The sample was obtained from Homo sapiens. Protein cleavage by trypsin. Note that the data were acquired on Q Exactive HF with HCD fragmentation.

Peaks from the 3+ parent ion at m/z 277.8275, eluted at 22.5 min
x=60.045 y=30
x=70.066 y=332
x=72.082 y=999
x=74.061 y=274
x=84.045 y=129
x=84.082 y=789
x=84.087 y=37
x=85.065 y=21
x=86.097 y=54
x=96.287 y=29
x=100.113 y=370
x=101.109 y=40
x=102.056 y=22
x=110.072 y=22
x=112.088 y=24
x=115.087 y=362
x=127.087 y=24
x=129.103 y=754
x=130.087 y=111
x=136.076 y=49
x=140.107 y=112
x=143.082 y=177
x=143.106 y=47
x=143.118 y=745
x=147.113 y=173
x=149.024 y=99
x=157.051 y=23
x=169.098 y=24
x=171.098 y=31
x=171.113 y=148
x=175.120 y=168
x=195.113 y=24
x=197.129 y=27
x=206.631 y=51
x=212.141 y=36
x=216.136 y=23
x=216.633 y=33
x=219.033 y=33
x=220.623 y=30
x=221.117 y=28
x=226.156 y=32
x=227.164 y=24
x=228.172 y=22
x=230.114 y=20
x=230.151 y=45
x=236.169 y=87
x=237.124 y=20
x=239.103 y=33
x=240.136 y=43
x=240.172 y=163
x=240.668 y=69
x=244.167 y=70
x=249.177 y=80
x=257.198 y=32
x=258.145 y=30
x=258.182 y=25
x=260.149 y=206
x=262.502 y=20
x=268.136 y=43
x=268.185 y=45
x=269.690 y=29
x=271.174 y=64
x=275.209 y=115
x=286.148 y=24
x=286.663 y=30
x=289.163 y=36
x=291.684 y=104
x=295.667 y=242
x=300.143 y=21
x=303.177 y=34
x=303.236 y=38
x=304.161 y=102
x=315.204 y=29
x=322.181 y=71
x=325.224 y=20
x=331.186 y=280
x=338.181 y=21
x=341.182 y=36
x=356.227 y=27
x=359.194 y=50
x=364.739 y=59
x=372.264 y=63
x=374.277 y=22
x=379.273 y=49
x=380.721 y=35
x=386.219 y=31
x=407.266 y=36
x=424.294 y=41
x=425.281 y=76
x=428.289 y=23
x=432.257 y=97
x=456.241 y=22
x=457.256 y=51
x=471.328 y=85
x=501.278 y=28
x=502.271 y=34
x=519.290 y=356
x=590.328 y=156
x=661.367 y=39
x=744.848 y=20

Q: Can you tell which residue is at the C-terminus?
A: Arginine, i.e. R.

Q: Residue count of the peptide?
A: 8 residues in total.

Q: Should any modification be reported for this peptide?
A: No, nothing to report.

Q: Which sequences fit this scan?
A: AVAASKER
Confidence in the match: 99%

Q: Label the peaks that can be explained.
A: S immonium = 60.045; V immonium = 72.082; E-H2O immonium = 84.045; K-NH3 immonium = 84.082; K immonium = 101.109; E immonium = 102.056; R-NH3 immonium = 112.088; a2 = 143.118; b2 = 171.113; y1 = 175.120; y3(2+) = 216.633; int AAS = 230.114; y4(2+) = 260.149; y5-H2O(2+) = 286.663; y5(2+) = 295.667; y2 = 304.161; y6-H2O(2+) = 322.181; y6(2+) = 331.186; y7(2+) = 380.721; y3 = 432.257; y4-H2O = 501.278; y4 = 519.290; y5 = 590.328; y6 = 661.367

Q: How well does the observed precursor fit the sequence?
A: theoretical_mz=277.8276; error=-0.4 ppm.